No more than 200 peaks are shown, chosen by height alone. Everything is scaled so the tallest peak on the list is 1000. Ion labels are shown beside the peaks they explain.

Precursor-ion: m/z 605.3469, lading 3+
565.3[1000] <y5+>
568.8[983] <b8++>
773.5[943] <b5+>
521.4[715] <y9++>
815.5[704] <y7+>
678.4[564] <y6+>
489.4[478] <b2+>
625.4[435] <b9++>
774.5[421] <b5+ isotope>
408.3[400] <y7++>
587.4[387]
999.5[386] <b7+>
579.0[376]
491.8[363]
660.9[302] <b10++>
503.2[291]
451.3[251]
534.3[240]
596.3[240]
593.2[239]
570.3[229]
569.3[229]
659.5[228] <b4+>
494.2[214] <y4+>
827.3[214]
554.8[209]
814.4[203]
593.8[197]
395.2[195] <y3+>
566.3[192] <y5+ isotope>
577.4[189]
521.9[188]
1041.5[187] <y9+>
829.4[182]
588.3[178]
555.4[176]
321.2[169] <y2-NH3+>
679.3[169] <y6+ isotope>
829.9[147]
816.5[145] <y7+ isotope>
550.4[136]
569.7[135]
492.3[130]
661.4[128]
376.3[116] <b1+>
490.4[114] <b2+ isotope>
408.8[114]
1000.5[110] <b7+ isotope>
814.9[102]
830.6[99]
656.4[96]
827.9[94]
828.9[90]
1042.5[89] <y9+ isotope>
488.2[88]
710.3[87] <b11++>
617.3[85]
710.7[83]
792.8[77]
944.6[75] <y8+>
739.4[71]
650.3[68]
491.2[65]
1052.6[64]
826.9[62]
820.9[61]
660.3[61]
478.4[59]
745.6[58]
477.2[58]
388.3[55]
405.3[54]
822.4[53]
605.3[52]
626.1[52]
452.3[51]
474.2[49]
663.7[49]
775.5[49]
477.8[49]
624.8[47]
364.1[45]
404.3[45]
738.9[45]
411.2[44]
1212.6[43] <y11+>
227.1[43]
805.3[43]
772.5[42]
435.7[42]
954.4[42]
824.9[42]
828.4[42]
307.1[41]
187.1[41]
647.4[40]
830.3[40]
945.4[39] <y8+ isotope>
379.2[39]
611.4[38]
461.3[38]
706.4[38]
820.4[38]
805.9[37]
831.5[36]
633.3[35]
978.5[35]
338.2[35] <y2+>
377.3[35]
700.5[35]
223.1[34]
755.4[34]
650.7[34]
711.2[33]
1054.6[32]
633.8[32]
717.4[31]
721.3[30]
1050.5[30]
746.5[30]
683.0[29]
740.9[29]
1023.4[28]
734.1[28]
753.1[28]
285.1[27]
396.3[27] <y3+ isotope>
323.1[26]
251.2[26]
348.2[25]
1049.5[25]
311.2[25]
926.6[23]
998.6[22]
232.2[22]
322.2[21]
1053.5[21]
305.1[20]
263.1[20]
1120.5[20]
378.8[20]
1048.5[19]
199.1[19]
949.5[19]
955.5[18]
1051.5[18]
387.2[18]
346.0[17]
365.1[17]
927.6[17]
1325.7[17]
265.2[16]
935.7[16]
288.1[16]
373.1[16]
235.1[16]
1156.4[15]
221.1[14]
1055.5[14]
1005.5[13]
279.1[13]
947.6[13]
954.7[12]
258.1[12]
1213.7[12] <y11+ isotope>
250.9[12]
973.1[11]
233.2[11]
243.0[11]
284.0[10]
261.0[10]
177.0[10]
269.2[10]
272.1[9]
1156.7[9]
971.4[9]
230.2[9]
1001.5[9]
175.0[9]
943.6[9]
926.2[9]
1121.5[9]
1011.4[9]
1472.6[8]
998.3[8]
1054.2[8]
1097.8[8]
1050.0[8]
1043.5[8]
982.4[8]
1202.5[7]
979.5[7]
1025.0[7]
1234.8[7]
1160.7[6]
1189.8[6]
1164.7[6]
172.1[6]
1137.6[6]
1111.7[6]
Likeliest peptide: (+304.21)-AIIGNPEHIAVGYR
Probability: 99%
Chemical formula: C76[13C]7H133N21[15N]2O22 | Mass error: +1.0 ppm | Intensity explained: 49% | Cleavages seen: 12 of 13 | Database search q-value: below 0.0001 | Source protein: DNA-(apurinic or apyrimidinic site) lyase (KY5_5886c, A0A291QHE4) | Precursor neutral mass: 1813.019 Da

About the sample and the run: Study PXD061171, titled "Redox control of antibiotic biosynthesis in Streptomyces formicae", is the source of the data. Taxonomy: Streptomyces formicae. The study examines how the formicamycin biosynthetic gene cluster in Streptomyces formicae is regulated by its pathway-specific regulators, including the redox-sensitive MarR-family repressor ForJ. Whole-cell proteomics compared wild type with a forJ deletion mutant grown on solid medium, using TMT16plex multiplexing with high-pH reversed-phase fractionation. Sample details: material: whole-cell biomass; medium: SFM agar; time: 5 days growth. The protein sample was treated with trypsin for digestion. Which instrument and fragmentation? Orbitrap Eclipse and CID. MS2 resolution: low (0.5 m/z tolerance).